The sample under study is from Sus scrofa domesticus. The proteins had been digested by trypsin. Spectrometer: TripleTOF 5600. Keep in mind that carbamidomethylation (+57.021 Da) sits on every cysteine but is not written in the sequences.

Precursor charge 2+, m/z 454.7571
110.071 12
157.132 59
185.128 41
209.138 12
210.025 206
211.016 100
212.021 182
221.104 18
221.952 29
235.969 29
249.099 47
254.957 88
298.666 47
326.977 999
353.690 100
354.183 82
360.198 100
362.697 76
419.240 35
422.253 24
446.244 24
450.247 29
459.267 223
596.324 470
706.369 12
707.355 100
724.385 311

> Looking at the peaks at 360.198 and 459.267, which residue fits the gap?
For a gap of 99.069, the match is valine (V), with residue mass 99.068.

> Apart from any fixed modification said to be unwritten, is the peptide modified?
None.

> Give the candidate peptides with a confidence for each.
ALQHVNAR (confidence 0.99)

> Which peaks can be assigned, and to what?
y3+ = 360.198; y4+ = 459.267; y5+ = 596.324; y5++ = 298.666; y6+ = 724.385; y6++ = 362.697; y7++ = 419.240; b2+ = 185.128; b4+ = 450.247; y6-NH3+ = 707.355; y6-NH3++ = 354.183; a2+ = 157.132; a4+ = 422.253; precursor-NH3++ = 446.244; imm H = 110.071

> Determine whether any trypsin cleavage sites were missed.
No missed cleavages.

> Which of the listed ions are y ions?
y3, y4, y5, y6 and y7.